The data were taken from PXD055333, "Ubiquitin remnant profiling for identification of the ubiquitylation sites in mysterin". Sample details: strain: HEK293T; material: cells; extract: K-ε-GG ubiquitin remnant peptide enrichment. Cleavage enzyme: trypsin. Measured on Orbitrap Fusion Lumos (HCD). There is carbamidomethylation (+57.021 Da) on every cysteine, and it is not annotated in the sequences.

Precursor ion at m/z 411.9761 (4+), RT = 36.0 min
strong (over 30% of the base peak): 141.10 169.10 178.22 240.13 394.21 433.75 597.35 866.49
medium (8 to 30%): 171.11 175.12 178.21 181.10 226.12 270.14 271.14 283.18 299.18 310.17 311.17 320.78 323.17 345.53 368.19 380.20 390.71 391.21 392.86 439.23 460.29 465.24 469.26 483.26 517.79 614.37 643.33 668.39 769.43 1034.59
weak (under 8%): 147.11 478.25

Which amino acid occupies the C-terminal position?
Lysine, written K.

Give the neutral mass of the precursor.
First m/z − 1.00728, then × 4: 1643.875 Da.

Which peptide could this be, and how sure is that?
GAPAAATAPAPTAHK[GG]AK, very strong

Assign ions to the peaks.
147.11: y1
460.29: y3
597.35: y4
299.18: y4 2+
668.39: y5
769.43: y6
866.49: y7
433.75: y7 2+
469.26: y8 2+
1034.59: y9
517.79: y9 2+
345.53: y9 3+
226.12: b3
368.19: b5
439.23: b6
141.10: AP-CO internal
169.10: AP internal
240.13: APA internal
270.14: TAP internal
311.17: APAA internal
380.20: HK[GG] internal
483.26: PAAATA internal

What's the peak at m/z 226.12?
The annotation at m/z 226.12 is b3, which stands for the first 3 residues (GAP), charge 1+.

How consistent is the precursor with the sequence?
m/z (calc) = 411.9759; error = +0.6 ppm.

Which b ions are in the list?
b3, b5 and b6.